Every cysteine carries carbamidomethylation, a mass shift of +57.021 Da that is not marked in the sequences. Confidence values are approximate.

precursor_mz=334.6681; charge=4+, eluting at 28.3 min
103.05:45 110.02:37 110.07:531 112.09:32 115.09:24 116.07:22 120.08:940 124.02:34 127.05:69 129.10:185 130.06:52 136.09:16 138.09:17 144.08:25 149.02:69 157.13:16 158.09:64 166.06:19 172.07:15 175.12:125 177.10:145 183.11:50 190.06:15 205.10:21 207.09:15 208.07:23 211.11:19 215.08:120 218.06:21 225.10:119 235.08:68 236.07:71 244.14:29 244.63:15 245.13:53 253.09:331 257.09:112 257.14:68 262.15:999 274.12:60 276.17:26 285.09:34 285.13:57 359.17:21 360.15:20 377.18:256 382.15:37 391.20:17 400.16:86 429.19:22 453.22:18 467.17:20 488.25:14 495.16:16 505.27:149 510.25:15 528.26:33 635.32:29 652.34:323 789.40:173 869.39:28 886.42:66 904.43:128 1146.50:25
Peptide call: LNGFDHFKDSR, 99%
Modifications: none | Monoisotopic mass: 1334.6367 Da | Precursor error: +4.9 ppm | Intensity explained: 78% | Bond coverage: 7 of 10 | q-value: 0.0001 | Source protein: Lipoprotein (HMPREF9195_01444, A0AA87NQL0) | Residues: 718-728 | Neutral mass: 1334.643 Da | Order not shown by the fragments: L1-F4
Annotated peaks: 175.12 -> y1, 262.15 -> y2, 377.18 -> y3, 505.27 -> y4, 652.34 -> y5, 789.40 -> y6, 904.43 -> y7, 158.09 -> y1-NH3, 244.14 -> y2-H2O, 245.13 -> y2-NH3, 359.17 -> y3-H2O, 360.15 -> y3-NH3, 488.25 -> y4-NH3, 244.63 -> y4-NH3(2+), 635.32 -> y5-NH3, 886.42 -> y7-H2O, 211.11 -> b2-NH3, 144.08 -> internal NG-CO, 172.07 -> internal NG, 177.10 -> internal GF-CO, 205.10 -> internal GF, 225.10 -> internal DH-CO, 253.09 -> internal DH, 257.14 -> internal HF-CO, 276.17 -> internal FK, 285.13 -> internal HF, 400.16 -> internal FDH, 528.26 -> internal DHFK, 110.07 -> immonium H, 112.09 -> immonium R-NH3, 120.08 -> immonium F

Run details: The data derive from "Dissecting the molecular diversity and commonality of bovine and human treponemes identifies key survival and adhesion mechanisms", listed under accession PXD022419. The sample: material: cell pellet. Digest: trypsin. What were the spectra measured on? Q Exactive.